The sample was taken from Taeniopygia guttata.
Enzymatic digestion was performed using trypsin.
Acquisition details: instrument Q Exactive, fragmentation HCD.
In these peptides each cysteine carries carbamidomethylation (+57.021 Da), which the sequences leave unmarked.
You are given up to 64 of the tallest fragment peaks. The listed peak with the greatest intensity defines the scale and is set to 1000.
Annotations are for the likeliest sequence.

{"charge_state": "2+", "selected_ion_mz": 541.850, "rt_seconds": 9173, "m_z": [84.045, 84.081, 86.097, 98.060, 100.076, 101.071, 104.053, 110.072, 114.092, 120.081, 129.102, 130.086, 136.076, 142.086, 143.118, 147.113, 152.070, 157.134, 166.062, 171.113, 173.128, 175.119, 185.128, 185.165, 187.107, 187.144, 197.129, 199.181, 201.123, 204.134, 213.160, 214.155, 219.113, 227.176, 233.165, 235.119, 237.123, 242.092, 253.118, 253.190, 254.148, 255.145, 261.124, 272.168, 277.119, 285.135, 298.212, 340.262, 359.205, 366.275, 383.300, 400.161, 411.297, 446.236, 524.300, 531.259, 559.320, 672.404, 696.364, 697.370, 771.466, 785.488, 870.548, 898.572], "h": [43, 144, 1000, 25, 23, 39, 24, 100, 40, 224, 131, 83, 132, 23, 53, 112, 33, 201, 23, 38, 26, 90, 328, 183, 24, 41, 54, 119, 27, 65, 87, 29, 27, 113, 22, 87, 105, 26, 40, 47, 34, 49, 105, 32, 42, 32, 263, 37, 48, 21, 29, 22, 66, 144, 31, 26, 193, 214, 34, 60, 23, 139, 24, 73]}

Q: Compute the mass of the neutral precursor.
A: Result 1081.685 Da; calc: (m/z − 1.00728) × 2.

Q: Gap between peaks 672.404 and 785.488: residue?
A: The match is leucine or isoleucine (L/I): gap 113.084, residue mass 113.084.

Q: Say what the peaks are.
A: 86.10 -> immonium L/I, 157.13 -> a2+, 173.13 -> internal LS-CO, 175.12 -> y1+, 185.13 -> b2+, 199.18 -> internal LL-CO, 201.12 -> internal LS, 227.18 -> internal LL, 255.15 -> y2-NH3+, 298.21 -> b3+, 340.26 -> internal LLL, 359.21 -> y3+, 383.30 -> a4+, 411.30 -> b4+, 446.24 -> y4+, 559.32 -> y5+, 672.40 -> y6+, 785.49 -> y7+, 898.57 -> y8+

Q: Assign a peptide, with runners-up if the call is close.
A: {"ALLLLLSSPR": 0.99}

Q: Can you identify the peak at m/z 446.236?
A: At m/z 446.236: y4+, corresponding to the last 4 residues (SSPR), charge 1+.